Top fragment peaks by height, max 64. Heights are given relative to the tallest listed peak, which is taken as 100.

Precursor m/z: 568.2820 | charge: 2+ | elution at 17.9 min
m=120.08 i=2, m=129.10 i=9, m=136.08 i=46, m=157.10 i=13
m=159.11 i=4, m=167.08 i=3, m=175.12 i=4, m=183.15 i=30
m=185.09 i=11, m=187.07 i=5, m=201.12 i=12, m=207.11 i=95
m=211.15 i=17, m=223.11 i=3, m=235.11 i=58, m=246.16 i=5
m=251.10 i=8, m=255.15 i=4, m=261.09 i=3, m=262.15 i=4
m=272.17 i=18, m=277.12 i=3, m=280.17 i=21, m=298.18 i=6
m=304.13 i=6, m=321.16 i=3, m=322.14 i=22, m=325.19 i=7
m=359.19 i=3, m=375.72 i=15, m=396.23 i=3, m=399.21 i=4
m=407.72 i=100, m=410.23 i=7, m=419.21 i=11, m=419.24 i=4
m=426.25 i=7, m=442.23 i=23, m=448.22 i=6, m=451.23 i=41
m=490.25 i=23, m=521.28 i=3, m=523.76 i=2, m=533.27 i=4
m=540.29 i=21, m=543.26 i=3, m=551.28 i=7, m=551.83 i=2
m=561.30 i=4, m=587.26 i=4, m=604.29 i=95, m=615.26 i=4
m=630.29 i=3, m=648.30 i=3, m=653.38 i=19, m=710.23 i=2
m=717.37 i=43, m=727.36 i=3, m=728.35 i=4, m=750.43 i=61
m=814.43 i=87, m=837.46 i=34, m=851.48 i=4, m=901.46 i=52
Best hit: AYSPLNAM[Oxidation]PR
ID confidence: confident, 99%
Molecular formula: C49H78N14O15S | Calculated monoisotopic mass: 1134.5492 Da | Precursor error: +0.2 ppm | Cleavages seen: 8 of 9 | From protein: Histone-lysine N-methyltransferase SETD5 (SETD5, Q9C0A6) | Species: Homo sapiens | Order taken from the database: A1-Y2
Fragment ions:
136.08 Y immonium
157.10 internal-SP-CO
167.08 internal-SP-H2O
175.12 y(1)
183.15 internal-PL-CO
185.09 internal-SP
207.11 a(2)
211.15 internal-PL
223.11 internal-YS-CO
235.11 b(2)
251.10 internal-YS
255.15 y(2)-NH3
272.17 y(2)
280.17 internal-SPL-H2O
298.18 internal-SPL
304.13 b(3)-H2O
322.14 b(3)
325.19 internal-PLN
359.19 y(6)++
375.72 y(7)-CH4SO++
396.23 internal-PLNA
399.21 y(7)-NH3++
407.72 y(7)++
419.21 y(3)
419.24 y(8)-CH4SO++
426.25 y(4)-CH4SO
442.23 y(8)-H2O++
451.23 y(8)++
490.25 y(4)
523.76 y(9)-H2O++
540.29 y(5)-CH4SO
543.26 internal-PLNAM[Oxidation]
587.26 y(5)-NH3
604.29 y(5)
653.38 y(6)-CH4SO
717.37 y(6)
750.43 y(7)-CH4SO
814.43 y(7)
837.46 y(8)-CH4SO
901.46 y(8)

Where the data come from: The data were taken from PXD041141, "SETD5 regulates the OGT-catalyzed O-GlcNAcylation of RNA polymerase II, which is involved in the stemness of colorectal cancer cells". The sample was prepared from Homo sapiens. Protein digestion was performed with trypsin. Spectra were acquired by HCD fragmentation; the instrument was Orbitrap Fusion Lumos.